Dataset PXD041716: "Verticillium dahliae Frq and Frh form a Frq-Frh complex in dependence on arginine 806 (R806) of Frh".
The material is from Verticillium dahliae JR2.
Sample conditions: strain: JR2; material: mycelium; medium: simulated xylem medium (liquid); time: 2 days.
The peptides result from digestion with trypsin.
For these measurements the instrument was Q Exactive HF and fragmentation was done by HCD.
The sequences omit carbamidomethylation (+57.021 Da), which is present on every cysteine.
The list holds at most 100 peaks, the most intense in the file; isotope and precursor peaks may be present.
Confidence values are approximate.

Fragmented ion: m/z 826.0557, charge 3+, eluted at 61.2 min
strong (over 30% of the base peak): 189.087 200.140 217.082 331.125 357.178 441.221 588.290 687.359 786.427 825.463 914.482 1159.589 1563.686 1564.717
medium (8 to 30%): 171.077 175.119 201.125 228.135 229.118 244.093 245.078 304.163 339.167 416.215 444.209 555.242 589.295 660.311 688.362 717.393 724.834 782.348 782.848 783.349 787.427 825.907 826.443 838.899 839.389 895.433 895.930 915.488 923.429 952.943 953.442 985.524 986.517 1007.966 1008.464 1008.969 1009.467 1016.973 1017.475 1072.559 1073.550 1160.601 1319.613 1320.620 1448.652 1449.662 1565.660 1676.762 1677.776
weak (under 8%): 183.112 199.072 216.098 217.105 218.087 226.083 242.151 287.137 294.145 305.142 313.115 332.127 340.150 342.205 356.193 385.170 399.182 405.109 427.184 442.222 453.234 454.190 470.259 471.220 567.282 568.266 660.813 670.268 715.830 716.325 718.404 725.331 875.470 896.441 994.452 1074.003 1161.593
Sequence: SENLQDLIDECSSAQVVFHER
Match confidence: high
Could also be: -
PTMs: only the fixed ones; Formula: C103H162N30O39S; Error: +4.7 ppm; Taxon: Verticillium dahliae; Order taken from the database: S1-E2
Explained peaks:
175.119: y1
189.087: a2
199.072: b2-H2O
200.140: internal NL-CO
201.125: internal DL-CO
216.098: internal EN-CO
217.082: b2
218.087: b2 iso1
226.083: internal EN-H2O
228.135: internal NL
229.118: internal DL
242.151: internal LQ
244.093: internal EN
245.078: internal DE
287.137: y2-NH3
304.163: y2
313.115: b3-H2O
331.125: b3
332.127: b3 iso1
339.167: internal ENL-H2O
342.205: internal DLI
356.193: internal NLQ
357.178: internal ENL
405.109: internal DEC
416.215: a4
427.184: b4-NH3
441.221: y3
442.222: y3 iso1
444.209: b4
470.259: internal LQDL
471.220: internal NLQD
555.242: b5-NH3
588.290: y4
589.295: y4 iso1
660.311: y11++
660.813: y11++ iso1
670.268: b6-NH3
687.359: y5
688.362: y5 iso1
715.830: y12-H2O++
716.325: y12-H2O++ iso1
724.834: y12++
725.331: y12++ iso1
782.348: y13++
782.848: y13++ iso1
783.349: y13++ iso2
786.427: y6
787.427: y6 iso1
838.899: y14++
895.433: y15++
895.930: y15++ iso1
914.482: y7
915.488: y7 iso1
952.943: y16++
953.442: y16++ iso1
985.524: y8
1007.966: y17-H2O++
1008.464: y17-NH3++
1008.969: y17-NH3++ iso1
1009.467: y17-NH3++ iso2
1016.973: y17++
1017.475: y17++ iso1
1072.559: y9
1159.589: y10
1160.601: y10 iso1
1319.613: y11
1320.620: y11 iso1
1448.652: y12
1449.662: y12 iso1
1563.686: y13
1676.762: y14
1677.776: y14 iso1